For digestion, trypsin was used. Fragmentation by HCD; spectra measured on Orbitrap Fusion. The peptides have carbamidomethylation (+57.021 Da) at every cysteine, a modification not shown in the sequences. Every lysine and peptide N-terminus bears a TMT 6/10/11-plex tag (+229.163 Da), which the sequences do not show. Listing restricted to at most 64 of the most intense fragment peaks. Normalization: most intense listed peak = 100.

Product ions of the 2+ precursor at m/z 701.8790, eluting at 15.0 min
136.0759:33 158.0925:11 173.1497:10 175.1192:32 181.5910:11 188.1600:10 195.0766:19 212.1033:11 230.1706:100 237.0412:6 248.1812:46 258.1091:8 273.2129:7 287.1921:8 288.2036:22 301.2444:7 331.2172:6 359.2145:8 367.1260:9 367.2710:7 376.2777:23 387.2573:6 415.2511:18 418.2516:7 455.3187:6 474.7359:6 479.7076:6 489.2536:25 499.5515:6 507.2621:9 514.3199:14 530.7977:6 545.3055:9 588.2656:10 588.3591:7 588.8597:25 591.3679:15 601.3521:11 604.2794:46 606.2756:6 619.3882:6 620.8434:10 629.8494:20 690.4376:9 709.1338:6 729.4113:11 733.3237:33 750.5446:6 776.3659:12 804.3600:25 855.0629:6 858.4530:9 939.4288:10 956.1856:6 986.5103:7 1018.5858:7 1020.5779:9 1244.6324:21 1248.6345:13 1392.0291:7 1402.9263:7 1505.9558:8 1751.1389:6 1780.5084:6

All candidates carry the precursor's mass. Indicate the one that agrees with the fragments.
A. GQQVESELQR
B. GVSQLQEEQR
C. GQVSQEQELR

Choose C, GQVSQEQELR. The b and y ion matches total 5 for A, 3 for B and 10 for C.

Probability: 99%
Matched peaks: 158.09 y1-NH3; 175.12 y1; 230.17 intact tag; 287.19 b1; 288.20 y2; 387.26 a2; 415.25 b2; 514.32 b3; 545.31 y4; 601.35 b4; 729.41 b5; 858.45 b6; 986.51 b7